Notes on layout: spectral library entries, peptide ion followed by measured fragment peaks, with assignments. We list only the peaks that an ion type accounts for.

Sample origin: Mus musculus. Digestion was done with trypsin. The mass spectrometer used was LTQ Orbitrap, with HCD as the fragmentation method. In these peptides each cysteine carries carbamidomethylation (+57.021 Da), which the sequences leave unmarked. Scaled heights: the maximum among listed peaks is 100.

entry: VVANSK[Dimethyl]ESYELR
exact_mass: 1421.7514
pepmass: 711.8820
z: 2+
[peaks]
288.203 100.0 y(2)
175.119 97.3 y(1)
171.149 88.6 a(2)
612.815 87.4 y(10)^2
1224.622 82.9 y(10)
199.144 53.0 b(2)
662.344 51.7 y(11)^2
667.336 43.8 y(5)
1153.583 37.4 y(9)
1135.577 36.1 b(10)
796.384 33.1 y(6)
702.877 25.9 precursor-18^2
1039.544 25.0 y(8)
577.300 22.0 y(9)^2
952.503 20.9 y(7)
978.520 19.1 a(9)
843.452 17.9 b(8)
136.075 17.6 imm. Y
520.271 16.4 y(8)^2
158.092 16.1 y(1)-17
1207.597 16.0 y(10)-17
756.418 13.6 b(7)
580.307 11.6 y(4)
429.247 11.6 internal ANSK[Dimethyl]
270.181 11.5 b(3)
778.369 11.4 y(6)-18
627.388 11.2 b(6)
1021.524 10.9 y(8)-18
1006.530 10.8 b(9)
1118.538 10.1 b(10)-17
653.836 9.6 y(11)-17^2
171.113 9.4 internal VA
271.176 8.5 y(2)-17
988.509 8.5 b(9)-18
603.805 8.4 y(10)-18^2
Probability correct: 90%